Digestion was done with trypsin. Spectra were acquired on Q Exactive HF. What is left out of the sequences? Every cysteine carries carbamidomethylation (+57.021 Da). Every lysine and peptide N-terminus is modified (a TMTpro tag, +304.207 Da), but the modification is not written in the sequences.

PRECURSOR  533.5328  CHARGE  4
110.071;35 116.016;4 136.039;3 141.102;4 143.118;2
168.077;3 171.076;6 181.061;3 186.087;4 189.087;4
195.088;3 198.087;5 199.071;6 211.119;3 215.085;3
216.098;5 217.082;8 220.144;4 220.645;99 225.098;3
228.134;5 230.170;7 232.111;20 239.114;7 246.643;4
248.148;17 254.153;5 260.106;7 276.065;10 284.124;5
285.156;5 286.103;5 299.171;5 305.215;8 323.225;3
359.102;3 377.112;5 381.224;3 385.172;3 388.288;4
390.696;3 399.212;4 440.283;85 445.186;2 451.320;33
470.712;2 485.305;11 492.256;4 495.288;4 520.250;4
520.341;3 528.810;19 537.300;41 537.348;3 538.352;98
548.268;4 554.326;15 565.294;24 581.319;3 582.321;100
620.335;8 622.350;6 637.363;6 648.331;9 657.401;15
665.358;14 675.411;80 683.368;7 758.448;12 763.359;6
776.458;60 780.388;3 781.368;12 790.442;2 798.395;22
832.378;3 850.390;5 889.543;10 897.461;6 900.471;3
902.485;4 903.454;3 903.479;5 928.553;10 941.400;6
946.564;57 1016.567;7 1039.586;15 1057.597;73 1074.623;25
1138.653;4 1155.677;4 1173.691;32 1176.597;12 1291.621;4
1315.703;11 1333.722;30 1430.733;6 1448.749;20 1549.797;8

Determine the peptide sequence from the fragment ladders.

A neutral mass of 2130.102 Da follows from the precursor at m/z 533.5328 with charge 4+.

y series, read from the C-terminus, starting from water plus a proton (19.018):
y1 451.320: +432.302 = K(+304.21)
y2 538.352: +87.032 = S
y3 675.411: +137.059 = H
y4 776.458: +101.047 = T
y5 889.543: +113.085 = L/I
y6 946.564: +57.021 = G
y7 1074.623: +128.059 = Q
y8 1173.691: +99.068 = V
y9 1333.722: +160.031 = C(+57.02)
y10 1448.749: +115.027 = D
y11 1549.797: +101.048 = T
From: last y ion; to: whole peptide (MH+); difference: 581.31 = a mass that would fit N + Y, after taking off the terminal +304.21

Reading from the N-terminal end, the b series starts at a proton (1.007):
b2 582.321: +581.314 = a mass that would fit N + Y, after taking off the terminal +304.21
b3 683.368: +101.047 = T
b4 798.395: +115.027 = D

These steps get as far as {581.314}TDCVQGLTHSK, leaving the gaps open. L = Leu or Ile.

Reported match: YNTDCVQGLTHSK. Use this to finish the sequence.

[TMTpro]-YN weighs 581.313, for the gap of 581.314.
The peptide's calculated mass is 2130.102 Da.

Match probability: 0.99
Ions assigned: {"110.071": "imm H", "186.087": "int. QG", "189.087": "int. TD-CO", "198.087": "int. NT-H2O", "199.071": "int. TD-H2O", "211.119": "int. TH-CO", "216.098": "int. NT", "217.082": "int. TD", "225.098": "int. HS", "228.134": "int. VQ", "232.111": "int. CV-CO", "239.114": "int. TH", "260.106": "int. CV", "276.065": "int. DC", "285.156": "int. VQG", "299.171": "int. QGL", "305.215": "tag ion", "359.102": "int. TDC-H2O", "377.112": "int. TDC", "440.283": "a1", "445.186": "int. CVQG", "451.320": "y1", "520.341": "y2-H2O", "528.810": "y7-H2O²⁺", "538.352": "y2", "554.326": "a2", "565.294": "b2-NH3", "582.321": "b2", "657.401": "y3-H2O", "665.358": "b3-H2O", "675.411": "y3", "683.368": "b3", "758.448": "y4-H2O", "776.458": "y4", "780.388": "b4-H2O", "781.368": "b4-NH3", "798.395": "b4", "889.543": "y5", "928.553": "y6-H2O", "941.400": "b5-NH3", "946.564": "y6", "1057.597": "y7-NH3", "1074.623": "y7", "1155.677": "y8-H2O", "1173.691": "y8", "1315.703": "y9-H2O", "1333.722": "y9", "1430.733": "y10-H2O", "1448.749": "y10", "1549.797": "y11"}